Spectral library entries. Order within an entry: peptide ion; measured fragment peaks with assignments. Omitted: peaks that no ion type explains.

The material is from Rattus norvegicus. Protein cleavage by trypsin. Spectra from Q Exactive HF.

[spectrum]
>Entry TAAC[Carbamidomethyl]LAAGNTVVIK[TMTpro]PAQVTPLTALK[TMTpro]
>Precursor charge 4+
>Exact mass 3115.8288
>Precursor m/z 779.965
m/z (Th)   norm. int. assignment
451.320    100        y1
564.404    63         y2
946.626    61         y6
736.489    49         y4
635.441    33         y3
305.215    28         cleaved tag
297.156    28         internal-PAQ
645.462    27         internal-VIK[TMTpro]
173.092    16         b2
913.419    14         b10-18
294.181    13         internal-TPL-18
546.394    12         y2-18
145.097    12         a2
744.531    11         internal-VVIK[TMTpro]
396.224    11         internal-PAQV
497.272    11         internal-PAQVT
570.270    11         b6-18
312.192    11         internal-TPL
588.282    10         b6
931.431    10         b10
928.615    10         y6-18
1047.673   9          y7
345.159    8          internal-AC[Carbamidomethyl]L
849.572    7          y5
404.160    7          b4
1012.484   7          b11-18
517.244    7          b5
416.196    7          internal-AAC[Carbamidomethyl]L
Chance of being right: 99%

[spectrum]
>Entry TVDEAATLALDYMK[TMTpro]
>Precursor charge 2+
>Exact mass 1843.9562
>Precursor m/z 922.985
m/z (Th)   norm. int. assignment
451.320    100        y1
582.359    51         y2
316.114    34         internal-DEA
173.128    24         a2
305.215    22         cleaved tag
745.424    22         y3
670.306    20         b7-18
316.150    17         b3
136.076    16         imm Y
498.220    15         b5-18
860.451    15         y4
201.123    13         b2
973.535    11         y5
516.231    11         b5
387.151    9          internal-DEAA
445.193    9          b4
344.145    6          internal-VDE
Chance of being right: 99%